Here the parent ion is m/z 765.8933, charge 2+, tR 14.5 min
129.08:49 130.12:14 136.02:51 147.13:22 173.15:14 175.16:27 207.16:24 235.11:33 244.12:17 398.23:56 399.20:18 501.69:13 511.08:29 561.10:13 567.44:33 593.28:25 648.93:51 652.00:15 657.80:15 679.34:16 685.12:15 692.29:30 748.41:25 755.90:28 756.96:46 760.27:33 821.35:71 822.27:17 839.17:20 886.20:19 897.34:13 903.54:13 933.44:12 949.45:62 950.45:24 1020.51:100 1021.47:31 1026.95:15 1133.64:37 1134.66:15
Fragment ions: 175.16 = y(1) +R, 593.28 = y(5), 692.29 = y(6) +V, 821.35 = y(7) +E, 949.45 = y(8) +K, 1020.51 = y(9) +A, 1133.64 = y(10) +I, 567.44 = y(10)^2+, 648.93 = y(11)^2+ +Y, 235.11 = b(2) +AY, 398.23 = b(3) +Y, 207.16 = a(2), 511.08 = y(9)^2+ or b(4), 756.96 = precursor-H2O^2+, 136.02 = Imm-Y, 399.20 = b(3) isotope, 822.27 = y(7) isotope, 950.45 = y(8) isotope, 1021.47 = y(9) isotope, 1134.66 = y(10) isotope
Shortlist:
1) AYYIAKEVSTTER (confident)
Molecular formula: C68H107N17O23
Matched intensity: 67%
Protein match: FERM, ARHGEF and pleckstrin domain-containing protein 1 (Farp1, F8VPU2)
Protein positions: 543-555
Measured neutral mass: 1529.772 Da

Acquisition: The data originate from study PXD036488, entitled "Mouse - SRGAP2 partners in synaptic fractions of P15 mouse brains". Sample organism: Mus musculus. Sample details: strain: Swiss; material: brain synaptic membrane fraction; time: postnatal day 15; extract: co-immunoprecipitation, on-bead tryptic digest. Peptides were produced with trypsin as the protease. Setup: Orbitrap Fusion, HCD. Fragment tolerance: 0.5 m/z.